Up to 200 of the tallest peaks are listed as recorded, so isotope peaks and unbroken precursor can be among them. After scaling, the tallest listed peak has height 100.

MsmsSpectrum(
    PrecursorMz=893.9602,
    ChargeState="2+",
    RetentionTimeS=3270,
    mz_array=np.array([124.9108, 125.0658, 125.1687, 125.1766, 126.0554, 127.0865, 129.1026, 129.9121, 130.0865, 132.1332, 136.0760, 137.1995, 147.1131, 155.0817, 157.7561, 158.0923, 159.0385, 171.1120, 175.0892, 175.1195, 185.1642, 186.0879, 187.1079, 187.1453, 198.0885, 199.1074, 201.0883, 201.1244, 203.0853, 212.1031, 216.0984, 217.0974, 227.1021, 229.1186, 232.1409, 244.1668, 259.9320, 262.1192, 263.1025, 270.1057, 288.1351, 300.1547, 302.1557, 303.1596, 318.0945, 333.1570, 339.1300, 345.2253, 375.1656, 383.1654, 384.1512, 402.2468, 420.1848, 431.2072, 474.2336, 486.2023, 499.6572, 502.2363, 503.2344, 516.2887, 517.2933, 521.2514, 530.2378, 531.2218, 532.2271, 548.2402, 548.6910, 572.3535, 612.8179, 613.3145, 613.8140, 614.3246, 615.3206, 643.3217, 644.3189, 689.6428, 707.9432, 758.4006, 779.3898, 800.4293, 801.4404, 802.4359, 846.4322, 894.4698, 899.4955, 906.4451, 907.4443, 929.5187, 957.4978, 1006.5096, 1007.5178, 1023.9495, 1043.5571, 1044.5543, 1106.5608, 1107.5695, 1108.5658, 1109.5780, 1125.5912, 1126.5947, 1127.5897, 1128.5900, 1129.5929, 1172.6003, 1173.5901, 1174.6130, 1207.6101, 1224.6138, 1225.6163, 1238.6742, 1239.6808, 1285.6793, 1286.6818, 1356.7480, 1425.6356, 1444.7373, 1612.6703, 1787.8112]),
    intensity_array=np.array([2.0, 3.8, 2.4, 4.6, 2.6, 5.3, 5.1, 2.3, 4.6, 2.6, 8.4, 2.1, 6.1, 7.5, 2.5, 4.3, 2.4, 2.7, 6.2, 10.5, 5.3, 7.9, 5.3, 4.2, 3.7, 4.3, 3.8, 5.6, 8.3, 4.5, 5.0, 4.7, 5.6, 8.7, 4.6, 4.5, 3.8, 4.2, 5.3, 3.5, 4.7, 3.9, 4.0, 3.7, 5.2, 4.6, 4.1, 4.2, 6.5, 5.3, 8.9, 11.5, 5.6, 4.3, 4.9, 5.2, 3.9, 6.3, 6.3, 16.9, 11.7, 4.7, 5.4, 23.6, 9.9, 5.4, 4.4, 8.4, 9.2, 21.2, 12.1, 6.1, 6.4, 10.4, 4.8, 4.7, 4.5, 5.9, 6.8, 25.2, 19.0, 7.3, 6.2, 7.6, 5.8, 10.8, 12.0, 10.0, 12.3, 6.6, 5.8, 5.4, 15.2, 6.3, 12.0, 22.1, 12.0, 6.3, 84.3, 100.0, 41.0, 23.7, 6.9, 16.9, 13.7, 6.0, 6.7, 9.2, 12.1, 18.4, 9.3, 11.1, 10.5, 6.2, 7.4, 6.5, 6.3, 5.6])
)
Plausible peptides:
1. AMVEAIENGATQGIGLGR	0.99
Molecular formula: C74H127N23O26S
Monoisotopic mass: 1785.9043 Da
Precursor error: +0.8 ppm
Cleavages seen: 11 of 17
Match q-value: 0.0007
Neutral mass: 1785.906 Da
Ions assigned:
158.0923,y1-NH3
175.0892,a2
175.1195,y1
203.0853,b2
232.1409,y2
302.1557,b3
345.2253,y3
402.2468,y4
502.2363,b5
572.3535,y6
615.3206,b6
929.5187,y10
1043.5571,y11
1044.5543,y11 isotope
1172.6003,y12
1285.6793,y13
1286.6818,y13 isotope
Apparently also in the isolation window: QSANFLPEVPETQLGR, charge 2, m/z 893.46; its peaks: b2 216.0984, y7 800.4293, y8 899.4955, y10 1125.5912, y11 1238.6742

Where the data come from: The runs appear to be proteomic (1 µg total) injections of what may be sand samples, possibly extracted with acetic acid. They fall into two groups (e1 and e2) with three runs each. Enzyme used for proteolysis: trypsin. Fragmentation technique: HCD.